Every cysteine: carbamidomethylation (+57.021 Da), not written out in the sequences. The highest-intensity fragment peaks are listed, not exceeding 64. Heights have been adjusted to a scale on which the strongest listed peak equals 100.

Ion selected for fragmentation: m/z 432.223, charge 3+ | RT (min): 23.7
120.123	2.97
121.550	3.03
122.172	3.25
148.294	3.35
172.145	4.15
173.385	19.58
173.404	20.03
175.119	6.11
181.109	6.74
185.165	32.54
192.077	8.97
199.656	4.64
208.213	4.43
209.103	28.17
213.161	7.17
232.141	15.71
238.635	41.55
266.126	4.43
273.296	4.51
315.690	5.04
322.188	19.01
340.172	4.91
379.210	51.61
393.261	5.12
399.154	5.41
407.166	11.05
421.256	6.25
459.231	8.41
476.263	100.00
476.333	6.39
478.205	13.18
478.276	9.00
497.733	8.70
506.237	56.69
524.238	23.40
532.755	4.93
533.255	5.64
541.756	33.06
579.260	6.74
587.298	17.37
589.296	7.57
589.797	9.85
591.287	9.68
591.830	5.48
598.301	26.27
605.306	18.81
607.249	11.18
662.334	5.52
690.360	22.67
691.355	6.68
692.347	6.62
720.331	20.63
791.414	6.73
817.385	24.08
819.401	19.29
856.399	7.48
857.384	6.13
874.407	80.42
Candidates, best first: {"VLAHGPDEPFGR": "very high, 99%"}
PTMs: none; Elemental formula: C58H87N17O17; Calculated monoisotopic mass: 1293.6466 Da; Source protein: DinB superfamily protein (FEAC_23520, A0A0D8FRG7); Position in protein: 63-74; Species: Ferrimicrobium acidiphilum
Assignments:
  175.119 y1
  232.141 y2
  379.210 y3
  476.263 y4
  238.635 y4 2+
  605.306 y5
  720.331 y6
  817.385 y7
  874.407 y8
  506.237 y9 2+
  541.756 y10 2+
  598.301 y11 2+
  213.161 b2
  421.256 b4
  478.276 b5
  690.360 b7
  819.401 b8
  587.298 y5-H2O
  856.399 y8-H2O
  857.384 y8-NH3
  532.755 y10-H2O 2+
  589.296 y11-H2O 2+
  185.165 a2
  393.261 a4
  181.109 AH-CO internal
  209.103 AH internal
  266.126 AHG internal
  322.188 LAH internal
  399.154 GPDE internal
  407.166 HGPD internal
  533.255 y10-H2O 2+ isotope
  589.797 y11-H2O 2+ isotope

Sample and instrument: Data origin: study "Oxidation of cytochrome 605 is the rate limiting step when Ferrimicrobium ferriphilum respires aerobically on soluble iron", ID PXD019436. The origin of the sample is Ferrimicrobium acidiphilum DSM 19497. Recorded for this sample: run type: fraction series; strain: DSM 19497; material: cells; fraction: basic reverse phase fraction 07. Enzyme: trypsin. Recorded with HCD fragmentation (instrument: Orbitrap Fusion).